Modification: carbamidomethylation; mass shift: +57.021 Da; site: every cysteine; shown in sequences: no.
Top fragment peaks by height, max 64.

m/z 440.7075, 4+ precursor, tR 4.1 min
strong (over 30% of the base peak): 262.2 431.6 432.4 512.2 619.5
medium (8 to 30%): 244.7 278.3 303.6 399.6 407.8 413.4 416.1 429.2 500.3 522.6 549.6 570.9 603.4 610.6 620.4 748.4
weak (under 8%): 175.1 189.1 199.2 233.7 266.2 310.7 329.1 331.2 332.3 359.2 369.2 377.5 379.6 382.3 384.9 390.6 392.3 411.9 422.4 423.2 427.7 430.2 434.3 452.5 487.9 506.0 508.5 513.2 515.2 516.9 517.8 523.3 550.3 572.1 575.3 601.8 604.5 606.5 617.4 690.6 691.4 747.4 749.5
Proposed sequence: GHRGDPPSVAEEEHSR
Match confidence: high
Runners-up: none
Modified residues: none
Theoretical neutral mass: 1758.8034 Da
Precursor error: -1.4 ppm
Share of listed intensity explained: 38%
Bond coverage: 6 of 15
Source protein: Uncharacterized protein (Tb05.29K2.760, Q57VV7)
Residues: 241-256
Taxon: Trypanosoma brucei
Observed mass: 1758.801 Da
Stretches of unproven order: G1-D5, S8-V9, A10-H14
Matched peaks: y1 175.1 | y2 262.2 | y11^3 413.4 | y7^2 429.2 | b14^3 500.3 | y9^2 522.6 | y10^2 570.9 | b6-NH3 603.4 | b6-NH3+i 604.5 | y11-H2O^2 610.6 | y11^2 619.5

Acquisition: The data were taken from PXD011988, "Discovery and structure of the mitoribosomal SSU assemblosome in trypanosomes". Sampled organism(s): Trypanosoma brucei brucei TREU927. Recorded for this sample: strain: TREU927; material: affinity-purified mitoribosomal small subunit assembly intermediate. The protease here was trypsin. Instrument: LTQ Orbitrap Elite. Fragment masses are of low resolution, good to about 0.5 m/z.